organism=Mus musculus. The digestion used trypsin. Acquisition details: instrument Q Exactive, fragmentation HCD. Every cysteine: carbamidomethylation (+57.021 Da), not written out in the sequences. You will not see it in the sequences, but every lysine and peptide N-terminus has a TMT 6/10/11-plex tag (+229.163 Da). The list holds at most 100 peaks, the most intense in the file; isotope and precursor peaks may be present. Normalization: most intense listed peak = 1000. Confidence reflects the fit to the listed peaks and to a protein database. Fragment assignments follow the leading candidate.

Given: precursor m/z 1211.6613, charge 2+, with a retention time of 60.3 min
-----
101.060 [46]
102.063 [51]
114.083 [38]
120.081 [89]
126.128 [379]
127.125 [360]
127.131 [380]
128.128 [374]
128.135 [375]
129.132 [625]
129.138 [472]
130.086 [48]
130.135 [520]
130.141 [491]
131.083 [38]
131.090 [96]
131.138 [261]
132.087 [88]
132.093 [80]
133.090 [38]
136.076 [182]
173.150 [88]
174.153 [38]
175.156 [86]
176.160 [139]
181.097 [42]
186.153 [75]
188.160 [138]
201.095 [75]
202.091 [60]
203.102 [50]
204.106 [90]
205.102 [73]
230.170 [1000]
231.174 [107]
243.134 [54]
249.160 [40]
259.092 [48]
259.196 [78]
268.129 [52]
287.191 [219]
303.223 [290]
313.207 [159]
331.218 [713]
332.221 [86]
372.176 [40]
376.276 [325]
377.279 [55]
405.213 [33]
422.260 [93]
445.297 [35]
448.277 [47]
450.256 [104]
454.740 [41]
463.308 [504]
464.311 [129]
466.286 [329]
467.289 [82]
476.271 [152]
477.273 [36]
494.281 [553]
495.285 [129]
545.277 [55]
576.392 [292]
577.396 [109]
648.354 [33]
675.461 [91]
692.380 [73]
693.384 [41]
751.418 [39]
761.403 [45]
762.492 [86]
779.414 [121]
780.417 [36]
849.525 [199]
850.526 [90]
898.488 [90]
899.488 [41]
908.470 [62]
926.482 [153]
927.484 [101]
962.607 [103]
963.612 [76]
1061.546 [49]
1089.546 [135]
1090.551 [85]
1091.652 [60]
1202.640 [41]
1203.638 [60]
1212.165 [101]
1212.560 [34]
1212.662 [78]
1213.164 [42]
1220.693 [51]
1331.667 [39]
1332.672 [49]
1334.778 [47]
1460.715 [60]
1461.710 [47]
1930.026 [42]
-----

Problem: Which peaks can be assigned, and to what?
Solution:
| m/z | ion |
|---|---|
| 120.081 | Imm-F |
| 126.128 | reporter ion |
| 127.125 | reporter ion |
| 127.131 | reporter ion |
| 128.128 | reporter ion |
| 128.135 | reporter ion |
| 129.132 | reporter ion |
| 129.138 | reporter ion |
| 130.135 | reporter ion |
| 130.141 | reporter ion |
| 131.138 | reporter ion |
| 136.076 | Imm-Y |
| 230.170 | whole tag |
| 231.174 | whole tag isotope |
| 243.134 | int(LE) |
| 259.092 | int(EE) |
| 303.223 | a1+ |
| 331.218 | b1+ |
| 332.221 | b1+ isotope |
| 372.176 | int(LEE) |
| 376.276 | y1+ |
| 377.279 | y1+ isotope |
| 445.297 | y2-H2O+ |
| 463.308 | y2+ |
| 464.311 | y2+ isotope |
| 466.286 | a2+ |
| 467.289 | a2+ isotope |
| 476.271 | b2-H2O+ |
| 477.273 | b2-H2O+ isotope |
| 494.281 | b2+ |
| 495.285 | b2+ isotope |
| 576.392 | y3+ |
| 577.396 | y3+ isotope |
| 675.461 | y4+ |
| 692.380 | b4+ |
| 693.384 | b4+ isotope |
| 751.418 | a5+ |
| 761.403 | b5-H2O+ |
| 762.492 | y5+ |
| 779.414 | b5+ |
| 780.417 | b5+ isotope |
| 849.525 | y6+ |
| 850.526 | y6+ isotope |
| 898.488 | a6+ |
| 899.488 | a6+ isotope |
| 908.470 | b6-H2O+ |
| 926.482 | b6+ |
| 927.484 | b6+ isotope |
| 962.607 | y7+ |
| 963.612 | y7+ isotope |
| 1061.546 | a7+ |
| 1089.546 | b7+ |
| 1090.551 | b7+ isotope |
| 1091.652 | y8+ |
| 1202.640 | b8+ |
| 1203.638 | b8+ isotope |
| 1220.693 | y9+ |
| 1331.667 | b9+ |
| 1332.672 | b9+ isotope |
| 1460.715 | b10+ |
| 1461.710 | b10+ isotope |

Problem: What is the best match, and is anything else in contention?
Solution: TYPTSFYLEEISSVISK
ID confidence: secure, 99%
Runners-up: -

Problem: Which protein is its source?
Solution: Transcription elongation factor, mitochondrial (Tefm, Q5SSK3), residues 208 to 224.

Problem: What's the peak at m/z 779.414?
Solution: Identity of m/z 779.414: b5+ - the first 5 residues (TYPTS), charge 1+.

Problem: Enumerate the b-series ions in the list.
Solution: b1, b2, b4, b5, b6, b7, b8, b9 and b10.

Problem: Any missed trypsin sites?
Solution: Missed sites: 0.